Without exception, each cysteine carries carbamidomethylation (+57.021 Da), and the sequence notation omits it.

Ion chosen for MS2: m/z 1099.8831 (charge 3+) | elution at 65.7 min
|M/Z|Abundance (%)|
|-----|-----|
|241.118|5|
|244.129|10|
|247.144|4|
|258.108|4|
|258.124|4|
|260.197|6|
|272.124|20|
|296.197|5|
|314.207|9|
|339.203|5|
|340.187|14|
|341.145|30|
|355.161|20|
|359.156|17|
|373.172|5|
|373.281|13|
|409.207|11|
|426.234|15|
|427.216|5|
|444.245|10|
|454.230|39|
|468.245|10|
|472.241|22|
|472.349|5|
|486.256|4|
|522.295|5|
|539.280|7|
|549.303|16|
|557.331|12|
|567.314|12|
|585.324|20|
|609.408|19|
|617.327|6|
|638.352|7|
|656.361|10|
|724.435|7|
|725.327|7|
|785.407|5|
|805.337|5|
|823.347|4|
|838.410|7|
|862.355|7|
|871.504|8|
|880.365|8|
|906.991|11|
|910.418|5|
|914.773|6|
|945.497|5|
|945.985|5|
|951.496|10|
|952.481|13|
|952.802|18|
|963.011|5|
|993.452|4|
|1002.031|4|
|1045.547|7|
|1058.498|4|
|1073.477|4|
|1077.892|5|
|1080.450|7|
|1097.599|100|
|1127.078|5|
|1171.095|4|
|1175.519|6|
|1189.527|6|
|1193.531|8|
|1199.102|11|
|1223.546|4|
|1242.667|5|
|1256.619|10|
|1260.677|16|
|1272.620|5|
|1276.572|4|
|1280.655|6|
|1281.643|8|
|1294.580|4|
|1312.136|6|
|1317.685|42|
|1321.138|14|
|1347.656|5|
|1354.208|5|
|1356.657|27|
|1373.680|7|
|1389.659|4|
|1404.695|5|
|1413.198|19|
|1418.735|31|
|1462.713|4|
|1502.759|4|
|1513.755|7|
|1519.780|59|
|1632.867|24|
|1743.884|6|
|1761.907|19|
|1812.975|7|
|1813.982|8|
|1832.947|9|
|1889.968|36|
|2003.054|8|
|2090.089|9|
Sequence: DGVSLLAEDGSYSLGAEITTGYPEFDHVLLK picked at isotope +1 (90%)
Mods: none
Elemental formula: C148H226N34O51
Calculated mass: 3295.6136 Da
Neutral mass: 3296.627 Da (M+1 peak)
Residues whose order the peaks leave open: D1-V3, G10-S11, G21-Y22, P23-E24, L30-K31
Labelled peaks:
260.197,y2
373.281,y3
472.349,y4
609.408,y5
724.435,y6
871.504,y7
1097.599,y9
549.303,y9²⁺
1317.685,y11
1418.735,y12
1519.780,y13
1632.867,y14
1761.907,y15
1832.947,y16
1889.968,y17
2003.054,y18
1002.031,y18²⁺
2090.089,y19
1045.547,y19²⁺
1127.078,y20²⁺
1199.102,y22²⁺
1256.619,y23²⁺
1321.138,y24²⁺
1356.657,y25²⁺
1413.198,y26²⁺
272.124,b3
359.156,b4
472.241,b5
585.324,b6
656.361,b7
785.407,b8
1294.580,b13
1502.759,y13-NH3
1743.884,y15-H2O
1312.136,y24-H2O²⁺
1347.656,y25-H2O²⁺
1404.695,y26-NH3²⁺
341.145,b4-H2O
454.230,b5-H2O
567.314,b6-H2O
638.352,b7-H2O
1189.527,b12-H2O
1276.572,b13-H2O
1389.659,b14-H2O
244.129,a3
444.245,a5
557.331,a6
258.108,internal GAE
296.197,internal SLL-H2O
314.207,internal SLL
725.327,internal PEFDHV

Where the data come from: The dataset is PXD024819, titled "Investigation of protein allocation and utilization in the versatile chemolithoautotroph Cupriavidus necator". The sample analysed here came from Cupriavidus necator H16. Recorded for this sample: strain: H16 (DSM 428); genome: GCA_000009285.2; material: whole cells; setting: chemostat steady state; medium: minimal medium, ammonium limitation (fructose carbon source); dilution rate: 0.25 per hour. Enzyme: trypsin. The instrument was Q Exactive HF, and the fragmentation method was HCD.